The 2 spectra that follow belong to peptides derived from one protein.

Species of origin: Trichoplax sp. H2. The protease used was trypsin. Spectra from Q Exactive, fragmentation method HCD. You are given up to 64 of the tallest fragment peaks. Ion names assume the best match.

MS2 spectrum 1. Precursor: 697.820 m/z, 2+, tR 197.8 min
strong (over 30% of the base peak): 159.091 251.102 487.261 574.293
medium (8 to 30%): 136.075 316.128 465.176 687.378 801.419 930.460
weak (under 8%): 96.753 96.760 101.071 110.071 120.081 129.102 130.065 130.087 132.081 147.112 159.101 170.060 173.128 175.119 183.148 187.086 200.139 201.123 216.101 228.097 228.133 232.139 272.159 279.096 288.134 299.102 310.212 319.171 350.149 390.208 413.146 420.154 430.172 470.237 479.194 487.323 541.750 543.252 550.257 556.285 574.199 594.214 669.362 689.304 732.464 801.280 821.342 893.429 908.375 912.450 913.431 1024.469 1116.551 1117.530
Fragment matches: y1 +R (175.119) | y2 +G (232.139) | y3 +S (319.171) | y4 +A (390.208) | y5 +P (487.261) | y6 +S (574.293) | y7 +L (687.378) | y8 +N (801.419) | y9 +E (930.460) | b2 +DY (279.096) | b3 +W (465.176) | b4 +E (594.214) | b6 +NL (821.342) | b7 +S (908.375) | y5-NH3 (470.237) | y6-H2O (556.285) | y7-H2O (669.362) | y9-H2O (912.450) | y9-NH3 (913.431) | y10-NH3(2+) (550.257) | a2 (251.102) | parent-NH3(2+) (689.304) | int. LS-CO (173.128) | int. NL-CO (200.139) | int. LS (201.123) | int. NL (228.133) | int. WE-CO (288.134) | int. WE (316.128) | int. YW (350.149) | int. WEN (430.172) | int. YWE (479.194) | int. WENL (543.252) | Imm-Y (136.075) | Imm-W (159.091)
Best candidate: DYWENLSPASGR
Estimated confidence: 99%
Also possible: none

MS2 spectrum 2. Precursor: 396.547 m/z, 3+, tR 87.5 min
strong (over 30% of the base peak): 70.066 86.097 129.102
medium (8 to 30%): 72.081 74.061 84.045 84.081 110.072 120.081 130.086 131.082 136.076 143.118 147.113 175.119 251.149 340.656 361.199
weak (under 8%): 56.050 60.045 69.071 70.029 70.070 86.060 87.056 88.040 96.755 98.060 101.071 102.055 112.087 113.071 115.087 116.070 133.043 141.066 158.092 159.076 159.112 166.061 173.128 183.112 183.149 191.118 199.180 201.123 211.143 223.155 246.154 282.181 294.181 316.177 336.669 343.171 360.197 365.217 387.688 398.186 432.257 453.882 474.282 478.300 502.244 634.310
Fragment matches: y1 +K (147.113) | y1(2+) (74.061) | y2 +F (294.181) | y3 +A (365.217) | y3(2+) (183.112) | y4 +L (478.300) | b2 +HL (251.149) | b3 +M(+15.99) (398.186) | y1-H2O (129.102) | y1-NH3 (130.086) | a2 (223.155) | int. PL-CO (183.149) | int. PL (211.143) | int. PLA (282.181) | Imm-S (60.045) | Imm-P (70.066) | Imm-Q-NH3 (84.045) | Imm-K-NH3 (84.081) | Imm-L/I (86.097) | Imm-Q (101.071) | Imm-H (110.072) | Imm-F (120.081)
Best candidate: HLM(+15.99)SQPLAFK
Estimated confidence: 99%
Also possible: none

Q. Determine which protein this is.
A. Hcy-binding domain-containing protein (TRIADDRAFT_63716, B3RR62, Trichoplax adhaerens).

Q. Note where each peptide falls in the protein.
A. HLMSQPLAFK (283-292), DYWENLSPASGR (390-401).

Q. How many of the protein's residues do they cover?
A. 5% (22 of 441 residues).